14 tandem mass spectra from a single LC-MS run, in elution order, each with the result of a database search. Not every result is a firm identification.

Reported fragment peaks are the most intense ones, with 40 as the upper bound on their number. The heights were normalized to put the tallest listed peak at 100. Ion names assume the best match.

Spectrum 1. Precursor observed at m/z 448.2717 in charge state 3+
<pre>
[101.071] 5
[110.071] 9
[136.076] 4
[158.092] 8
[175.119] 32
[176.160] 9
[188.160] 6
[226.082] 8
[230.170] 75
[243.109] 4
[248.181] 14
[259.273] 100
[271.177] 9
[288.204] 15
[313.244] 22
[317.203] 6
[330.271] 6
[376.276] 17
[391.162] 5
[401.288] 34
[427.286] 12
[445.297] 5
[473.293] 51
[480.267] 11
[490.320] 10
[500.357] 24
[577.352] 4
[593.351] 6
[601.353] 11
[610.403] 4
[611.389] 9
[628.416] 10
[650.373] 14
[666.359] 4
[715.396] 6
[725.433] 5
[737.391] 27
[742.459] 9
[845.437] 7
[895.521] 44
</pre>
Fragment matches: 101.071 imm. Q, 158.092 y1-NH3, 175.119 y1, 230.170 tag ion, 271.177 y2-NH3, 288.204 y2, 330.271 a1, 401.288 y3, 445.297 a2, 473.293 b2, 500.357 y4, 601.353 b3, 611.389 y5-NH3, 628.416 y5, 715.396 b4, 725.433 y6-NH3, 742.459 y6
Candidate: K[+229.1629]DQNQVILR, probability 90%; or [+229.1629]-KDQNQVILR, probability 10%
Protein match: Sporulation protein YdcC (ydcC, P96619); Protein positions: 84-92

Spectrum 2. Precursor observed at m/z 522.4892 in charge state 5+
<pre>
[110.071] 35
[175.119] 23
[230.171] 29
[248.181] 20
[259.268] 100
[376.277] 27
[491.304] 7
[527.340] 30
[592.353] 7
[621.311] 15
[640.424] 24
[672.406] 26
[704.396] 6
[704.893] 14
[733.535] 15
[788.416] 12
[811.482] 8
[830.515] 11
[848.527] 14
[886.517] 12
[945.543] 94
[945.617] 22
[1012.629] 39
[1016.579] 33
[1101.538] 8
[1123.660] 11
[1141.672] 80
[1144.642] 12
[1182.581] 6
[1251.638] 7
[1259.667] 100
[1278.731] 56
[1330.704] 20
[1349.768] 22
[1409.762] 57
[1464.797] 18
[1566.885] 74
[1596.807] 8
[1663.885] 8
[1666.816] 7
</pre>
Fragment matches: 110.071 imm. H, 175.119 y1, 230.171 tag ion, 672.406 y6, 788.416 y14-NH3^2, 811.482 y7-NH3, 830.515 b3, 945.543 b4, 1012.629 y9, 1016.579 b5, 1123.660 y10-H2O, 1141.672 y10, 1144.642 b6, 1259.667 b7, 1278.731 y11, 1330.704 b8, 1349.768 y12, 1464.797 y13, 1596.807 b10, 1663.885 y15
Candidate: [+229.1629]-K[+229.1629]NEN[+0.9840]AQDAHEAIRPTSVLR, probability 95%
Protein match: DNA topoisomerase 1 (topA, P39814); Protein positions: 336-354

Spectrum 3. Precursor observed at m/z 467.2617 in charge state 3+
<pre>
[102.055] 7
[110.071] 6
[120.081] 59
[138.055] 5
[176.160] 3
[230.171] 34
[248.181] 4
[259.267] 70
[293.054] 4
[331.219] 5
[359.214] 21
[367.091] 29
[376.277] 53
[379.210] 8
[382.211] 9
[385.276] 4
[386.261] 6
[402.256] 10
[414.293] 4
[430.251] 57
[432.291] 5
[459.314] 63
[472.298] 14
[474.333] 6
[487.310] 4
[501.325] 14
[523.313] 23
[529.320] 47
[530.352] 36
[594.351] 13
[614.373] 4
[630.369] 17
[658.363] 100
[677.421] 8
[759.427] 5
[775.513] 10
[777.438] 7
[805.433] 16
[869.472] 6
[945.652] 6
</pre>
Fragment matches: 102.055 imm. E, 120.081 imm. F, 230.171 tag ion, 331.219 a1, 359.214 b1, 376.277 y1, 402.256 a2, 430.251 b2, 459.314 y2-CH4SO, 501.325 a3, 523.313 y2, 529.320 b3, 530.352 y3-CH4SO, 594.351 y3, 630.369 a4, 658.363 b4, 677.421 y4-CH4SO, 777.438 a5, 805.433 b5
Candidate: [+229.1629]-EAVEFAM[+15.9949]K[+229.1629] via the M+1 peak, probability 99%
Protein match: Aspartyl/glutamyl-tRNA(Asn/Gln) amidotransferase subunit B (gatB, O30509); Protein positions: 54-61

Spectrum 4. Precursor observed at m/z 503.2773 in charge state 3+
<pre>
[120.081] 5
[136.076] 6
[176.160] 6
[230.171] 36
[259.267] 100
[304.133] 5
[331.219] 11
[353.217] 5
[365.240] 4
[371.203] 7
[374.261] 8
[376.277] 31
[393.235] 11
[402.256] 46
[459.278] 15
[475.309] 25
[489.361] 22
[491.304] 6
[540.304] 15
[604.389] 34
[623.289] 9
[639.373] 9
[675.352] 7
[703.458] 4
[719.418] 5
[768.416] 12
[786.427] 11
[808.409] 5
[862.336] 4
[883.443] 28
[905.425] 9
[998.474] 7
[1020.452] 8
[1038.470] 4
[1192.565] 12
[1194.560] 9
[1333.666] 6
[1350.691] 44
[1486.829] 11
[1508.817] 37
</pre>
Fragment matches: 120.081 imm. F, 136.076 imm. Y, 230.171 tag ion, 365.240 a1, 376.277 y1, 393.235 b1, 489.361 y2, 540.304 b2, 639.373 b3, 768.416 b4
Candidate: [+229.1629]-YFVENDIK[+229.1629] with a sodium ion in place of a proton (+21.982 Da); the site is not settled, probability 90%
Protein match: Glucose 1-dehydrogenase (gdh, P12310); Protein positions: 130-137

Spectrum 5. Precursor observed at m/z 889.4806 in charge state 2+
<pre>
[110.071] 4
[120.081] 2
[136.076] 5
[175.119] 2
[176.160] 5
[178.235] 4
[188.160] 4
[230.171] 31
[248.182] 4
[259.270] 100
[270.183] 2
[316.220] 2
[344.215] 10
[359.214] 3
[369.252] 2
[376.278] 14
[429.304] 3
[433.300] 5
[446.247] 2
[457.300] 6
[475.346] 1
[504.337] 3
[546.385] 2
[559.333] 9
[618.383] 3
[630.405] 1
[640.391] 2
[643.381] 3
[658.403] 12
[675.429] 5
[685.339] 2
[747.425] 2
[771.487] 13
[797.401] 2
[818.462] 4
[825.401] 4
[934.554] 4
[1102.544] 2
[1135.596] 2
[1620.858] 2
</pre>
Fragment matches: 230.171 tag ion, 316.220 a1, 344.215 b1, 376.278 y1, 429.304 a2, 457.300 b2, 546.385 y3, 643.381 b3, 658.403 y4-NH3, 675.429 y4, 1102.544 b7
Candidate: [+229.1629]-NLWTENDEGIK[+229.1629] via the M+1 peak, probability 98%
Protein match: ATP-dependent DNA helicase PcrA (pcrA, O34580); Protein positions: 310-320

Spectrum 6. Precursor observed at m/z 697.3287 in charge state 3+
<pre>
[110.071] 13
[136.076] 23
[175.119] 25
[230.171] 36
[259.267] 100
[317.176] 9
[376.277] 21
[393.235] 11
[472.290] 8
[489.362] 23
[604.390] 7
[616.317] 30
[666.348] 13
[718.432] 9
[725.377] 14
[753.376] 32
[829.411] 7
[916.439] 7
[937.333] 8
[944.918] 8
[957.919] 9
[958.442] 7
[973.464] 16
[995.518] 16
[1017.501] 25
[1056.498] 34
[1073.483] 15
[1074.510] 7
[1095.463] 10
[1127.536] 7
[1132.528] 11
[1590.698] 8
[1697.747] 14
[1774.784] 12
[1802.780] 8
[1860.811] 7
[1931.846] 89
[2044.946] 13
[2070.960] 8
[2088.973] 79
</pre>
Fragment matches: 136.076 imm. Y, 175.119 y1, 230.171 tag ion, 393.235 b1, 472.290 y4, 666.348 b3, 829.411 b4, 995.518 y9, 1095.463 b6, 1132.528 y10, 1697.747 y14, 1774.784 a13, 1802.780 b13
Candidate: [+229.1629]-YWSYEDSTAYTPSIR with a sodium ion in place of a proton (+21.982 Da); the site is not settled, probability 90%
Protein match: Uncharacterized protein YhbB (yhbB, O31589); Protein positions: 284-298

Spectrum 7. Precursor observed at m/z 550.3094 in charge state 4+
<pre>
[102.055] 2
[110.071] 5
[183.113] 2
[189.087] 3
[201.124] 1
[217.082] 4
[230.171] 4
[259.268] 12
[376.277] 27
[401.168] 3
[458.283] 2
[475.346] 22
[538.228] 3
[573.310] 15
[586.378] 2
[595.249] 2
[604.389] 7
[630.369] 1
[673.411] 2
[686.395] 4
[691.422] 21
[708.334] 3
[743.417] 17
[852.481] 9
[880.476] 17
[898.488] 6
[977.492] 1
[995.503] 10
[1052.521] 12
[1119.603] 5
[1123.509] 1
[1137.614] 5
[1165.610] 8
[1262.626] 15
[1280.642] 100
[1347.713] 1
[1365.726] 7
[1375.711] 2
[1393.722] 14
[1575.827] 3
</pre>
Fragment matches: 102.055 imm. E, 110.071 imm. H, 183.113 internal IS-H2O, 189.087 internal SE-CO, 201.124 internal IS, 217.082 internal SE, 230.171 tag ion, 376.277 y1, 401.168 internal DDIG, 458.283 b2, 475.346 y2, 573.310 b3, 586.378 y3-H2O, 604.389 y3, 673.411 y4-H2O, 686.395 b4, 691.422 y4, 743.417 b5, 852.481 a6, 880.476 b6, 977.492 b7-H2O, 995.503 b7, 1052.521 b8, 1137.614 a9, 1165.610 b9, 1262.626 b10-H2O, 1280.642 b10, 1365.726 a11, 1375.711 b11-H2O, 1393.722 b11, 1575.827 b13-H2O
Candidate: [+229.1629]-LDDIGHN[+0.9840]GLDLISEVK[+229.1629] via the M+1 peak, probability 90%
Protein match: Transaldolase (tal, P19669); Protein positions: 134-149

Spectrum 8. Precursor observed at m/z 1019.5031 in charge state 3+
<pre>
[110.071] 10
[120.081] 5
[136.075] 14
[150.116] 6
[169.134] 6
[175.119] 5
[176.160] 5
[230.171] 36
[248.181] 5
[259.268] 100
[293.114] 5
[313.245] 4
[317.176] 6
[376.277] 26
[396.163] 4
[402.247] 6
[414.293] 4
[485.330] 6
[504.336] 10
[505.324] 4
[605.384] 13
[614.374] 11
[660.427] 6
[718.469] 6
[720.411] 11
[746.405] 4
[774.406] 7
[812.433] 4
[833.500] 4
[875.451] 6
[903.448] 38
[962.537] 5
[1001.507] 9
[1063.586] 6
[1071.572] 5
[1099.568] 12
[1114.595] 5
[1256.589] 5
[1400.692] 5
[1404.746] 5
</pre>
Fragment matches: 136.075 imm. Y, 230.171 tag ion, 376.277 y1, 414.293 b2, 485.330 b3, 504.336 y3, 605.384 y4, 614.374 b4, 718.469 y5, 746.405 a5, 774.406 b5, 833.500 y6, 875.451 a6, 903.448 b6, 962.537 y7, 1063.586 y8, 1071.572 a8, 1099.568 b8
Candidate: [+229.1629]-ALAEC[+57.0215]EPVYEEMPGWTEDITGAK[+229.1629] via the M+2 peak, probability 99%
Protein match: Adenylosuccinate synthetase (purA, P29726); Protein positions: 362-384

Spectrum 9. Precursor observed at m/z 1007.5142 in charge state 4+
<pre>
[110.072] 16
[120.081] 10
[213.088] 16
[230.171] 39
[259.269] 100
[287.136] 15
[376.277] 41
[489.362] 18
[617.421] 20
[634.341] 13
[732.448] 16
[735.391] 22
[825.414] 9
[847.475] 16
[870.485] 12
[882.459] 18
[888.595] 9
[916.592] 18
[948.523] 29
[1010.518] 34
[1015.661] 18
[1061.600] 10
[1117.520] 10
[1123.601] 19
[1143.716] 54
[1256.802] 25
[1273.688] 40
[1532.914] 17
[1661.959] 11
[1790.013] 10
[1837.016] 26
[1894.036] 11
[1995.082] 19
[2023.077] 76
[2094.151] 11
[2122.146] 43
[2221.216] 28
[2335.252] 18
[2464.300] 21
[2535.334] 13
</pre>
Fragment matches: 110.072 imm. H, 120.081 imm. F, 230.171 tag ion, 825.414 y7, 888.595 a4, 916.592 b4, 1015.661 b5, 1117.520 y9, 1143.716 b6, 1256.802 b7, 1532.914 b9, 1661.959 b10, 1790.013 b11
Candidate: [+229.1629]-DK[+229.1629]TIVQLFEEQAAN[+0.9840]TPDHTALQYEGESLTYR, probability 55%; or [+229.1629]-DK[+229.1629]TIVQLFEEQAANTPDHTALQYEGESLTYR via the M+1 peak, probability 25%; or [+229.1629]-DK[+229.1629]TIVQLFEEQAANTPDHTALQ[+0.9840]YEGESLTYR, probability 10%
Protein match: Surfactin synthase subunit 1 (srfAA, P27206); Protein positions: 1504-1534

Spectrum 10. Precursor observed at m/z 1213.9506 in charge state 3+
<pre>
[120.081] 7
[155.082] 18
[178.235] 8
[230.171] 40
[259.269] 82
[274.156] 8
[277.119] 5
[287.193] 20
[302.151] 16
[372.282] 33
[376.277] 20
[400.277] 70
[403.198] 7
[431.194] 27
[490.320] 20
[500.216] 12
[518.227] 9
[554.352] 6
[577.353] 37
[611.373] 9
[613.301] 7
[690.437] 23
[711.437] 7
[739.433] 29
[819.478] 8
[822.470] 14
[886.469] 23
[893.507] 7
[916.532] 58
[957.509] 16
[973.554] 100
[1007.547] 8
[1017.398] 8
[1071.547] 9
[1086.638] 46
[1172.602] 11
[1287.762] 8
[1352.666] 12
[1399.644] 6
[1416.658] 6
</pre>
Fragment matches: 120.081 imm. F, 155.082 internal PG, 230.171 tag ion, 277.119 internal FE, 287.193 b1, 302.151 internal PGF, 372.282 a2, 376.277 y1, 400.277 b2, 431.194 internal PGFE, 490.320 y2, 518.227 internal PGFES, 554.352 b4, 577.353 y3, 611.373 b5, 690.437 y4, 711.437 a6, 739.433 b6, 819.478 y5, 822.470 b7-CH4SO, 886.469 b7, 893.507 b8-CH4SO, 916.532 y6, 957.509 b8, 973.554 y7, 1007.547 b9-CH4SO, 1071.547 b9, 1086.638 y8, 1172.602 b10, 1352.666 b12-CH4SO, 1399.644 b12-NH3, 1416.658 b12
Candidate: [+229.1629]-GIPGGQM[+15.9949]ANTEDVENYPGFESILGPELSNK[+229.1629] via the M+2 peak, probability 95%; or [+229.1629]-GIPGGQM[+15.9949]ANTEDVEN[+0.9840]YPGFESILGPELSNK[+229.1629] via the M+1 peak, probability 5%
Protein match: Thioredoxin reductase (trxB, P80880); Protein positions: 38-67

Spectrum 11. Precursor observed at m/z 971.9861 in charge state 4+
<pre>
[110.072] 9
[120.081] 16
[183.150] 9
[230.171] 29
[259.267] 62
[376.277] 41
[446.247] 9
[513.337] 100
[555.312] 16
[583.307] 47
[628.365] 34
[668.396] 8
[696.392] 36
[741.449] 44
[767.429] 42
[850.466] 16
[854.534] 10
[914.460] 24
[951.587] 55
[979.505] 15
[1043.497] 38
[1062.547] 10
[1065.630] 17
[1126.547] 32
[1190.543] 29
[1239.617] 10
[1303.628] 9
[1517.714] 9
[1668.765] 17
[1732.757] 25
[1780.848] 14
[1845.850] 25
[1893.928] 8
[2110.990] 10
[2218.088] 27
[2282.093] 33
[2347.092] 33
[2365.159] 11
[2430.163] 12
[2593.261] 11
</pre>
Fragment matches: 110.072 imm. H, 120.081 imm. F, 230.171 tag ion, 376.277 y1, 446.247 b2, 513.337 y2, 555.312 a3, 583.307 b3, 628.365 y3, 668.396 a4, 696.392 b4, 741.449 y4, 767.429 b5, 850.466 b6-CH4SO, 854.534 y5, 914.460 b6, 951.587 y6, 979.505 b7-CH4SO, 1065.630 y7
Candidate: [+229.1629]-ESHLAM[+15.9949]EMLYDAGIITSAEFVEVNPILDHK[+229.1629] and a potassium ion in place of a proton (+37.956 Da), position not fixed by the fragments, probability 40%

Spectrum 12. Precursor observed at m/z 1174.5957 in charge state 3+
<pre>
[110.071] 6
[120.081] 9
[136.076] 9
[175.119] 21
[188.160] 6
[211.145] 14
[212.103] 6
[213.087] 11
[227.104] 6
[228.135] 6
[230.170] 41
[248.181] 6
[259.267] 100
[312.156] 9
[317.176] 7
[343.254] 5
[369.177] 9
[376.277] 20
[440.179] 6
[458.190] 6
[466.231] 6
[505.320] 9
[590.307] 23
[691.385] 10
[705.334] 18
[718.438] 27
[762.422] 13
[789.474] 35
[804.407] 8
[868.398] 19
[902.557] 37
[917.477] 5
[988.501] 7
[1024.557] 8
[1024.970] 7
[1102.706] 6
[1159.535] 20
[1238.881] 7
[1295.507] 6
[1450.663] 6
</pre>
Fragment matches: 120.081 imm. F, 136.076 imm. Y, 228.135 internal VAG, 230.170 tag ion, 343.254 b1, 505.320 y2, 691.385 y4, 718.438 b4, 762.422 y5, 789.474 b5, 902.557 b6, 1024.557 y7
Candidate: [+229.1629]-LFLDALPTTSVSEM[+15.9949]TDSELEAYVAGEK[+229.1629]E via the M+2 peak, probability 90%
Protein match: 3'-5' exonuclease DinG (dinG, P54394); Protein positions: 904-931

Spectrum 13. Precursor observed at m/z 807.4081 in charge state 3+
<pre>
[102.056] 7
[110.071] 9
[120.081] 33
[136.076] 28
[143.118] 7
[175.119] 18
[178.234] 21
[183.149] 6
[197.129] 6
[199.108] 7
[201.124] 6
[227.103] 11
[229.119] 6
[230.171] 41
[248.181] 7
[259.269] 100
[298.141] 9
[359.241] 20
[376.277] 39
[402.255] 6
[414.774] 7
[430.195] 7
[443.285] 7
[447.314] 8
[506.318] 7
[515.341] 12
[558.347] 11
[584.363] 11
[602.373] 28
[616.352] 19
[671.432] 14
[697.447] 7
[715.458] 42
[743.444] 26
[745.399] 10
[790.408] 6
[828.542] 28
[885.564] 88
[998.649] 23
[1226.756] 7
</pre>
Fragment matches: 102.056 imm. E, 230.171 tag ion, 298.141 internal PEA, 402.255 b2, 430.195 y4, 515.341 b3, 584.363 b4-H2O, 602.373 b4, 697.447 b5-H2O, 715.458 b5, 828.542 b6, 885.564 b7, 998.649 b8, 1226.756 b10
Candidate: [+229.1629]-TAISLLGLLDSEADTM[+15.9949]NPEAN, probability 90%
Protein match: Citrate synthase 2 (citZ, P39120); Protein positions: 96-116

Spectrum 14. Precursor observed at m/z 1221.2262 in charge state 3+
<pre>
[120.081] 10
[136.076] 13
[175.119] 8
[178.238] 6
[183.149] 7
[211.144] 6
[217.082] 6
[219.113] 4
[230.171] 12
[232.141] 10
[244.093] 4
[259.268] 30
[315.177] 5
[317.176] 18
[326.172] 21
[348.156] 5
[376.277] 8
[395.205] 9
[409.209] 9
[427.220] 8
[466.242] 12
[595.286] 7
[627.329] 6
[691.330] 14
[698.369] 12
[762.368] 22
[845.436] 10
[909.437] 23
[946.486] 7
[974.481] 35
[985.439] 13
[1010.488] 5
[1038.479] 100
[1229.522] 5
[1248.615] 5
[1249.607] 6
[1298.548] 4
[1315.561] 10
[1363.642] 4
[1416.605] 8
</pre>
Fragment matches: 120.081 imm. F, 136.076 imm. Y, 175.119 y1, 183.149 internal PL-CO, 211.144 internal PL, 217.082 internal DT, 219.113 internal AF, 230.171 tag ion, 232.141 y2, 244.093 internal NE, 326.172 internal PLD, 348.156 internal AFE, 395.205 y3, 427.220 internal PLDT, 466.242 y4, 595.286 y5, 627.329 b4-CH4SO, 691.330 b4, 698.369 b5-CH4SO, 762.368 b5, 845.436 b6-CH4SO, 909.437 b6, 974.481 b7-CH4SO, 985.439 y8, 1010.488 a7, 1038.479 b7, 1248.615 b9, 1315.561 y11, 1363.642 b10, 1416.605 y12
Candidate: [+229.1629]-EM[+15.9949]GQAFEPLDTWSVYMLTSNENFEEAYGR via the M+2 peak, probability 99%
Protein match: Putative RNA methyltransferase YpsC (ypsC, P50840); Protein positions: 323-351

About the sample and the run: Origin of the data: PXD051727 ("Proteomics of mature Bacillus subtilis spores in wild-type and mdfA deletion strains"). The sample is from Bacillus subtilis PY79. Experimental condition: strain: PY79; material: mature spores; extract: high pH reversed-phase peptide fraction; fraction: 3. Cleaved with trypsin. Analysis was carried out on Orbitrap Fusion.